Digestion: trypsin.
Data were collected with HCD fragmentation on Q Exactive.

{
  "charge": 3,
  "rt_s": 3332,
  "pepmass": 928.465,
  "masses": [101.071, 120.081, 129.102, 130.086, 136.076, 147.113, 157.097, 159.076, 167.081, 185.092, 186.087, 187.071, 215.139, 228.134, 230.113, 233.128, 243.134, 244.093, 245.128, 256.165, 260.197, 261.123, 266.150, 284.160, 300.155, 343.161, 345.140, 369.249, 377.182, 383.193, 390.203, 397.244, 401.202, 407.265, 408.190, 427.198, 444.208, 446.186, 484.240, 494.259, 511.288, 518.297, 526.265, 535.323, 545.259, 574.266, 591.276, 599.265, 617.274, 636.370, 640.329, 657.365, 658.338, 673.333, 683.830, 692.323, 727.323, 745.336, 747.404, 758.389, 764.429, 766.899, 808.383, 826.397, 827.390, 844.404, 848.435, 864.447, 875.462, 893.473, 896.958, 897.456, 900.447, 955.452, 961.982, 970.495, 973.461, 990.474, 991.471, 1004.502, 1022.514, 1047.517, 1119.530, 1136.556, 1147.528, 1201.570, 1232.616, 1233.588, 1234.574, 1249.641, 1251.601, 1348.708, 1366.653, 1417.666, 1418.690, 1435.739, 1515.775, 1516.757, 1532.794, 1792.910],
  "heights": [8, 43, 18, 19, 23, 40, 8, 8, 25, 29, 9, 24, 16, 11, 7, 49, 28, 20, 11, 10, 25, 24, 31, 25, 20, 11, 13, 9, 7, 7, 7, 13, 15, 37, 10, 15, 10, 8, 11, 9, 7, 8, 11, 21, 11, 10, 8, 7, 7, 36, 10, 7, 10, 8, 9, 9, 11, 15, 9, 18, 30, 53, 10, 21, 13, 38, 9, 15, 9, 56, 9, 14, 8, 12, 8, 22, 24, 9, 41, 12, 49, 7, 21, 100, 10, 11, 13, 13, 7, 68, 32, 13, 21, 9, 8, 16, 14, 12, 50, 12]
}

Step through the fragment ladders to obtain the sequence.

Precursor neutral mass is 2782.373 Da (m/z 928.465, charge state 3+).

y ions, from the C-terminus, starting at water plus a proton (19.018):
y1 147.113: +128.095 = K
y2 260.197: +113.084 = L/I
y3 407.265: +147.068 = F
y4 535.323: +128.058 = Q
y5 636.370: +101.047 = T
y6 764.429: +128.059 = Q
y7 893.473: +129.044 = E
y8 1022.514: +129.041 = E
y9 1136.556: +114.042 = N
y10 1249.641: +113.085 = L/I
y11 1348.708: +99.067 = V
y12 1435.739: +87.031 = S
y13 1532.794: +97.055 = P
y15 1792.910: +260.116 = possibly L/I + M(+15.99), or P + Y
MH+ - last y ion: 990.47 = a stretch that the mass alone does not identify

In the b series, reading runs from the N-terminus and begins at a proton (1.007):
b 187.071: +186.064 = possibly W, or A + D, or E + G
b 300.155: +113.084 = L/I
b 401.202: +101.047 = T
b 617.274: +216.072 = possibly D + T, or E + S
b 745.336: +128.062 = Q
b 844.404: +99.068 = V
b 991.471: +147.067 = F

From these steps alone: [gap 186.064]LT[gap 216.072]QVF[gap 260.116]PSVLNEEQTQFLK. I and L are not distinguished.

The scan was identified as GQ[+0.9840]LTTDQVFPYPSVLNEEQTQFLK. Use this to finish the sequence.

The gap of 186.064 is GQ[+0.9840], calculated 186.064.
The gap of 216.072 is TD, calculated 216.075.
The gap of 260.116 is PY, calculated 260.116.
The peptide's calculated mass is 2782.370 Da.

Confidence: confident, 98%
Identified fragments:
y1 147.113
y2 260.197
y3 407.265
y4 535.323
y5 636.370
y6 764.429
y7 893.473
y8 1022.514
y9 1136.556
y10 1249.641
y11 1348.708
y12 1435.739
y13 1532.794
y13++ 766.899
y14++ 848.435
y15 1792.910
y15++ 896.958
y16++ 970.495
b2 187.071
b3 300.155
b4 401.202
b6 617.274
b7 745.336
b8 844.404
b9 991.471
y1-H2O 129.102
y1-NH3 130.086
y4-NH3 518.297
y6-NH3 747.404
y7-H2O 875.462
y8-H2O 1004.502
y9-NH3 1119.530
y10-NH3 1232.616
y13-NH3 1515.775
y13-NH3++ 758.389
y16-NH3++ 961.982
b4-H2O 383.193
b5-H2O 484.240
b6-H2O 599.265
b7-H2O 727.323
b8-H2O 826.397
b9-H2O 973.461
b11-H2O 1233.588
b13-H2O 1417.666
a2 159.076
PS-CO internal 157.097
PS-H2O internal 167.081
PS internal 185.092
LT internal 215.139
QV internal 228.134
QT internal 230.113
PY-CO internal 233.128
Q[+0.9840]L internal 243.134
DQ internal 244.093
FP internal 245.128
PY internal 261.123
PSV-H2O internal 266.150
PSV internal 284.160
DQV internal 343.161
TDQ internal 345.140
TQF internal 377.182
PSVL internal 397.244
FPY internal 408.190
TDQV internal 444.208
TTDQ internal 446.186
PSVLN internal 511.288
PSVLNE internal 640.329
immonium Q 101.071
immonium F 120.081
immonium Y 136.076
y15++ isotope 897.456